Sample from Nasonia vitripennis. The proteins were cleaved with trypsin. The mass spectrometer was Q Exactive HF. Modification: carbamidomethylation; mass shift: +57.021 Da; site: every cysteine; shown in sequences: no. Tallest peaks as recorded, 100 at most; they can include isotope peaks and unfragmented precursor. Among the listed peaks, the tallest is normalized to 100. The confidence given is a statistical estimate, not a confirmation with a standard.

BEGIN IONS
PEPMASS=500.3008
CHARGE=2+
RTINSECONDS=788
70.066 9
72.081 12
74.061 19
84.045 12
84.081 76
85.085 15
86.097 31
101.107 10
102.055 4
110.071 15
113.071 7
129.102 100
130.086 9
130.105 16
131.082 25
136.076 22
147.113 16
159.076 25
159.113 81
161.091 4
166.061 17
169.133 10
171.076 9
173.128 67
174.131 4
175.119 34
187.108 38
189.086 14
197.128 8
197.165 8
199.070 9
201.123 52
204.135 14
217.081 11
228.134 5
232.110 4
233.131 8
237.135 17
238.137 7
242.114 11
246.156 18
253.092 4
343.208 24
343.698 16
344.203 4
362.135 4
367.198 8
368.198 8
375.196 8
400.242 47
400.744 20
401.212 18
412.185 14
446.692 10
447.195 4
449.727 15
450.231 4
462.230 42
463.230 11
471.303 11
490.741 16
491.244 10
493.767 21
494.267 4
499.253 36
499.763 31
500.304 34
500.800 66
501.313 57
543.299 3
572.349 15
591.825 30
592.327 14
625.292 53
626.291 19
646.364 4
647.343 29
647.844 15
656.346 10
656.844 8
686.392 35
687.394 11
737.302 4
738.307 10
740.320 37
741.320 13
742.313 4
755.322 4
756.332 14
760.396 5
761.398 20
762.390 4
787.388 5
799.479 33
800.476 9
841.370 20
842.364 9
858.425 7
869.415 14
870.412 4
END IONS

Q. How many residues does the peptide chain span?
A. Number of residues: 9.

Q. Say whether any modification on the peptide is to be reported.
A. No, there is none to report.

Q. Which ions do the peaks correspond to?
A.
175.119	y1
246.156	y2
343.208	y3
471.303	y4
572.349	y5
686.392	y6
343.698	y6 2+
799.479	y7
400.242	y7 2+
201.123	b2
74.061	a1
173.128	a2
70.066	Imm-P
72.081	Imm-V
84.081	Imm-K-NH3
86.097	Imm-L/I
101.107	Imm-K
85.085	Imm-K-NH3 isotope
174.131	a2 isotope
344.203	y6 2+ isotope
400.744	y7 2+ isotope
687.394	y6 isotope
800.476	y7 isotope

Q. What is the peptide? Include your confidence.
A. TVINTKPAR
How sure: 99%
Apparently also in the isolation window: ASTDYSEAR (2+, m/z 500.22): b2 159.076, y3 375.196, y4 462.230, y5 625.292, y6 740.320, y7 841.370